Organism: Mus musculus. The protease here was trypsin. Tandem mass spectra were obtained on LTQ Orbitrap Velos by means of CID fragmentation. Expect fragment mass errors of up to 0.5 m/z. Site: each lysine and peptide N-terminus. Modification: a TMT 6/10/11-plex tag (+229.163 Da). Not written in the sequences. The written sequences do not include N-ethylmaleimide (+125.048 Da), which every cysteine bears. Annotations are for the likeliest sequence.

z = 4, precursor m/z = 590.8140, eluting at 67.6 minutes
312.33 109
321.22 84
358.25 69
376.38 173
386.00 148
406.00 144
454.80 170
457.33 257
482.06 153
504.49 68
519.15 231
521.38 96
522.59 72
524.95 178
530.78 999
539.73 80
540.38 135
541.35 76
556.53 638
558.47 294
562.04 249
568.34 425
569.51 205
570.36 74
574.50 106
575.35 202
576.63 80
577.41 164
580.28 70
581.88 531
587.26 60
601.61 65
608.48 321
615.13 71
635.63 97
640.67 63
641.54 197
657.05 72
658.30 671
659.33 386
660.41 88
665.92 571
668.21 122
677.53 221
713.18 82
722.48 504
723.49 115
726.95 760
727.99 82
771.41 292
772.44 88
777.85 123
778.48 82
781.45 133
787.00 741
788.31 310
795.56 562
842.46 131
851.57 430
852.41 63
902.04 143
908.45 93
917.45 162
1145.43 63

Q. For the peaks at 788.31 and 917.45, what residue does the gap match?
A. Gap of 129.14 observed, consistent with residue mass 129.04 for glutamate (E).

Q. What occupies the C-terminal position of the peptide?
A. Arginine, i.e. R.

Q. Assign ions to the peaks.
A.
mz,ion
530.78,b13+++
726.95,b12++
787.00,y13++
658.30,y5
665.92,y11++
795.56,b13++
722.48,y12++
851.57,y14++
568.34,b14+++ or y14+++
608.48,y10++
788.31,b6
558.47,b4
771.41,y6
457.33,b3
677.53,b11++
454.80,y7++
917.45,b7
482.06,y12+++
406.00,y10+++
902.04,y15++
635.63,y16+++
908.45,y7
772.44,y6 iso1
539.73,y9++
657.05,y11-H2O++
358.25,b2
504.49,y8++
601.61,y15+++
1145.43,b9
587.26,y4

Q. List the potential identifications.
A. AGVTTEEIDHAVHLACIAR (confidence 99%)